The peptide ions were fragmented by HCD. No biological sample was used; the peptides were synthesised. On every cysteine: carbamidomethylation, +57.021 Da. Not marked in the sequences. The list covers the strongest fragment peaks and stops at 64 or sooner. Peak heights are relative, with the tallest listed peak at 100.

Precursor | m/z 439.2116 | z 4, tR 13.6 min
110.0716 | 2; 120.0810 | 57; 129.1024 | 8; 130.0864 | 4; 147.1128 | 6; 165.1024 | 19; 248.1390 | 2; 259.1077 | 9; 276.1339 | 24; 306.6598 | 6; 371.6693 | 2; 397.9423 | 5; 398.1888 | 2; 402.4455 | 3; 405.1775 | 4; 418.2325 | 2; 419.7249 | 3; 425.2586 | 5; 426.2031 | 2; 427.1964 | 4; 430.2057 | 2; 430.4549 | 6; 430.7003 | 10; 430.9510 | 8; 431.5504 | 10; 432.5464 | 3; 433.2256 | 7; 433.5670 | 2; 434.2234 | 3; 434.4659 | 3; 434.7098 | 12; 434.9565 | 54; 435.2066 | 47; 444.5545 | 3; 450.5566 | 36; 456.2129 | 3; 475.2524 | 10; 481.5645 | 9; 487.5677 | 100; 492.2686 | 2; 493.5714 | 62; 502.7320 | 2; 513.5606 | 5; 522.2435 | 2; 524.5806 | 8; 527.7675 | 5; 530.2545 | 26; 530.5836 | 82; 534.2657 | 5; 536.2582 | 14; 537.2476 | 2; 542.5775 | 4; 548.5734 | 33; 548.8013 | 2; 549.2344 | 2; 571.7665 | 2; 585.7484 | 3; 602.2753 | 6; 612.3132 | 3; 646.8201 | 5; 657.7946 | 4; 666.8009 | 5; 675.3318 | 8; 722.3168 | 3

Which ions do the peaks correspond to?
y1 +K 147.1128, y4 +AAE 418.2325, y5 +G 475.2524, y6 +H 612.3132, y6++ 306.6598, y9++ +PSD 456.2129, y10++ +R 534.2657, y12++ +PQ 646.8201, y12+++ 431.5504, y13++ +G 675.3318, y13+++ 450.5566, y15+++ +QE 536.2582, y15++++ 402.4455, b2 +FQ 276.1339, b3 +E 405.1775, b10++ 571.7665, b11+++ +H 427.1964, b14+++ +GAA 493.5714, y1-H2O 129.1024, y1-NH3 130.0864, b2-NH3 259.1077, a2 248.1390, precursor-H2O++++ 434.7098, precursor-NH3++++ 434.9565, immonium H 110.0716, immonium F 120.0810, precursor-NH3++++ iso1 435.2066

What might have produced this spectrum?
FQEGPQRPSDHGAAEK [very strong]